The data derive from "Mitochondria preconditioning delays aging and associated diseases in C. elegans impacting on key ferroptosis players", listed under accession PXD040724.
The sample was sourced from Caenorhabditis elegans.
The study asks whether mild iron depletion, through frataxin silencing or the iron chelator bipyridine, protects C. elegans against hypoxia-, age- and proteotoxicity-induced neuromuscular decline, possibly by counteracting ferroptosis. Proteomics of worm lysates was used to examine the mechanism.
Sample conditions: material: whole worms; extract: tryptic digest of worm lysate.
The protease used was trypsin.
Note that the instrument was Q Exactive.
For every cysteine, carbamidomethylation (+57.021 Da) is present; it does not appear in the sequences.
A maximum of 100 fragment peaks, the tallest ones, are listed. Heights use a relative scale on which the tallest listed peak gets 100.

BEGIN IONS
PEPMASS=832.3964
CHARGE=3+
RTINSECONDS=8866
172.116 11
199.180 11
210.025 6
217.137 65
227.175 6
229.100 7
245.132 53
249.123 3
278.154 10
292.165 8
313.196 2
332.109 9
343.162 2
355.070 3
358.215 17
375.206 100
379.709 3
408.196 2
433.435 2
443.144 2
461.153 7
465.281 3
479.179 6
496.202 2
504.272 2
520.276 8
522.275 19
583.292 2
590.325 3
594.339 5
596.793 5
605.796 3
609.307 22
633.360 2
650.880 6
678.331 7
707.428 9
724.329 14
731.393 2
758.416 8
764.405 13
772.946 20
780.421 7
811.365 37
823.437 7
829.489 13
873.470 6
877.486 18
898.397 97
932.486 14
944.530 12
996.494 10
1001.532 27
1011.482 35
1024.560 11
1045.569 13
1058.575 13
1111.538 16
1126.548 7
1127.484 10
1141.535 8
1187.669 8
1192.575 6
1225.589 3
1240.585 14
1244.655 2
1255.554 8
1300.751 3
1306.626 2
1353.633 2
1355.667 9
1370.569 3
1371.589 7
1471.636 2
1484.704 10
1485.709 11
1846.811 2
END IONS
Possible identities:
#1 MLIYKDIFTDDELSSDSFPMK (confidence 99%)
Modified residues: none | Elemental formula: C112H171N23O37S2 | Calculated mass: 2494.1648 Da | Bond coverage: 17 of 20 | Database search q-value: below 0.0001 | Taxon: Caenorhabditis elegans
Assigned peaks: int(LI-CO) = 199.180 | a2 = 217.137 | int(LI) = 227.175 | int(PM) = 229.100 | b2 = 245.132 | int(FT) = 249.123 | y2 = 278.154 | int(YK) = 292.165 | int(TDD) = 332.109 | b3 = 358.215 | y3 = 375.206 | int(TDDE) = 461.153 | int(FTDD) = 479.179 | b8-NH3 2+ = 504.272 | int(IYKD) = 520.276 | y4 = 522.275 | y5 = 609.307 | b11 2+ = 678.331 | y6 = 724.329 | b6 = 764.405 | y7 = 811.365 | b7 = 877.486 | y8 = 898.397 | y9 = 1011.482 | b8 = 1024.560 | y11 = 1255.554 | b11 = 1355.667 | y12 = 1370.569 | y13 = 1471.636 | b12 = 1484.704 | b12 M+1 = 1485.709 | y16 = 1846.811